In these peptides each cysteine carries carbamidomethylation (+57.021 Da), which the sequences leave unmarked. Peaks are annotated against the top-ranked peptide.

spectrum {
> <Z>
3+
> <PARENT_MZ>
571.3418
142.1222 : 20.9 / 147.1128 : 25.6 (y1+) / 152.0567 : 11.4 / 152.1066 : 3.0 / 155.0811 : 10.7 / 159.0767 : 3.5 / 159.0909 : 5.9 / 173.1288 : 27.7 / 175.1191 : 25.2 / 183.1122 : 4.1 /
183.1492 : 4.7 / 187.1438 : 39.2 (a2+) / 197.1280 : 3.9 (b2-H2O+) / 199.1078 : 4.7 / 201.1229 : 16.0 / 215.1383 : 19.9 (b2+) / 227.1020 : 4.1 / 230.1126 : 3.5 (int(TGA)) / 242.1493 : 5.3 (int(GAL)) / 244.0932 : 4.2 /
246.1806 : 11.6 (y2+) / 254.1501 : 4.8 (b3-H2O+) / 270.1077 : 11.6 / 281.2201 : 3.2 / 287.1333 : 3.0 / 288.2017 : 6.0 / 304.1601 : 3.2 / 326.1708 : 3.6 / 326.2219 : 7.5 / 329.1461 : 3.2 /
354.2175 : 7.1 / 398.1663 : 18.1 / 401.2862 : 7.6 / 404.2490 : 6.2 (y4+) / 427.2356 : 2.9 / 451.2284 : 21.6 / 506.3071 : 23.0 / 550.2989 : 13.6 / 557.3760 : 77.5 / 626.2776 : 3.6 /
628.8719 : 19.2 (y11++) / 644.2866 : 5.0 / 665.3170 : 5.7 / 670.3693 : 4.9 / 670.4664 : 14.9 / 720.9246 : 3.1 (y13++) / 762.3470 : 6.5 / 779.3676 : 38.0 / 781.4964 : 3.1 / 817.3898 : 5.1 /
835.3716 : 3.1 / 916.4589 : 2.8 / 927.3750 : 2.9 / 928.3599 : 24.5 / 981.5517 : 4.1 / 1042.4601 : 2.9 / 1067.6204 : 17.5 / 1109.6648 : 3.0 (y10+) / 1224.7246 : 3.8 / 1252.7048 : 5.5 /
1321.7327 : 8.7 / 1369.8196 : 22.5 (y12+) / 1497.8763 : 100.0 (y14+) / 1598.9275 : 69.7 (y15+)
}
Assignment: LTGALFQ(+0.98)RPPLISAVK
Match confidence: probable, 90%
PTMs: deamidation on Q7 | Formula: C80H134N20O21 | Share of listed intensity explained: 39% | Backbone bonds with an ion: 9 of 15 | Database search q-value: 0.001 | Source protein: Putative H/ACA ribonucleoprotein complex subunit 4 (dkc-1, O17919) | Organism: Caenorhabditis elegans | Measured neutral mass: 1711.004 Da

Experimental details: Species of origin: Caenorhabditis elegans. Protease: trypsin. Mass spectrometer used: Q Exactive. Charge deconvolution was applied to those fragments whose charge was readable.